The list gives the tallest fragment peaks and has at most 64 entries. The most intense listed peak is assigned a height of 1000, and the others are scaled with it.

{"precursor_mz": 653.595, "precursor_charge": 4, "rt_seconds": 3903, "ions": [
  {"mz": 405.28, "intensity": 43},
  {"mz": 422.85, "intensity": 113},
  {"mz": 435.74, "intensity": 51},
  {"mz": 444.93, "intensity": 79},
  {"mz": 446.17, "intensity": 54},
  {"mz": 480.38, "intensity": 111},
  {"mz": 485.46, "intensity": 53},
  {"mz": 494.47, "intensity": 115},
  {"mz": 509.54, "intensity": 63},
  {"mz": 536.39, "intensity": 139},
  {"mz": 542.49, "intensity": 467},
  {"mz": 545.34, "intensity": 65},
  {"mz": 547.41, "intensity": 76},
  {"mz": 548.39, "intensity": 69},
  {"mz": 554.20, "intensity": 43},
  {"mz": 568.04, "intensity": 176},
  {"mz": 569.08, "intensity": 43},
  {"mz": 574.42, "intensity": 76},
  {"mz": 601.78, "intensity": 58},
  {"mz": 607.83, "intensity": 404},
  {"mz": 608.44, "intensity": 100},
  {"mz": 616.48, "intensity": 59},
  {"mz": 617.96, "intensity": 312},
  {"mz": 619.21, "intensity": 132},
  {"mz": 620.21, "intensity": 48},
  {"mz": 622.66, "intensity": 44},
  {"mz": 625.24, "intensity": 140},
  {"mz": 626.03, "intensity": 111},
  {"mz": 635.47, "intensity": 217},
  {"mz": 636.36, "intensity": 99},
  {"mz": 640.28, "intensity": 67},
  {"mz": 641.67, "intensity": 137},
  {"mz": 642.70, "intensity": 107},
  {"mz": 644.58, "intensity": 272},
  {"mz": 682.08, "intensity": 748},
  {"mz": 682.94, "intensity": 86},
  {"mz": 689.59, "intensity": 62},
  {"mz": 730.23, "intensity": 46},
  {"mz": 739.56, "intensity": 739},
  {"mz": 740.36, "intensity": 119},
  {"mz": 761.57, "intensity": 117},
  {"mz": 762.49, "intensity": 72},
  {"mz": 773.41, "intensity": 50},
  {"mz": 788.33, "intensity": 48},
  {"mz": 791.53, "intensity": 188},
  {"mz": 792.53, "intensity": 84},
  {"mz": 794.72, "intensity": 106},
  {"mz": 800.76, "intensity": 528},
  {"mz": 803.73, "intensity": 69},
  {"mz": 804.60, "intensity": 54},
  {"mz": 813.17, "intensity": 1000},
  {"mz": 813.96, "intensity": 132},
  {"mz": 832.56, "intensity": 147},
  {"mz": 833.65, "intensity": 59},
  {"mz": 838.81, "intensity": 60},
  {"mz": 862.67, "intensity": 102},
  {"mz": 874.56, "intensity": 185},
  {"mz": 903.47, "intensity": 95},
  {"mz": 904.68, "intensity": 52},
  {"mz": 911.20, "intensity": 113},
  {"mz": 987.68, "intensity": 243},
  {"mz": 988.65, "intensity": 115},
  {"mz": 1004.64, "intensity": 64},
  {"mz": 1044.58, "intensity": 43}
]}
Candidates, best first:
1) VLGLHVATPVFDGASENEVKEMLR: very high, 99%
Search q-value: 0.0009
Neutral mass: 2610.351 Da
Ion assignments: 813.17: y_14(2+), 682.08: y_12(2+), 739.56: y_13(2+), 800.76: y_22(3+), 542.49: y_14(3+), 607.83: y_16(3+), 617.96: y_10(2+), 987.68: b_10, 791.53: b_8, 568.04: b_11(2+), 641.67: y_17(3+), 494.47: b_10(2+), 988.65: b_10 isotope, 911.20: y_16(2+), 862.67: y_15(2+), 792.53: b_8 isotope, 689.59: b_14(2+), 773.41: b_8-H2O

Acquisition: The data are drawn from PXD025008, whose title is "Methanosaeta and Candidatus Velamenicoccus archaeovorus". Conditions of this sample: run type: fraction series; organism: Methanosaeta and Candidatus Velamenicoccus archaeovorus (enrichment culture); material: cells; medium: methanogenic medium with limonene as carbon source; extract: 10 000 S pellet (10kS cells); fraction: gel slice 01. Protein cleavage by trypsin. MS/MS on LTQ Orbitrap Velos, fragmentation by CID. The fragment scans are low resolution (about ±0.5 m/z).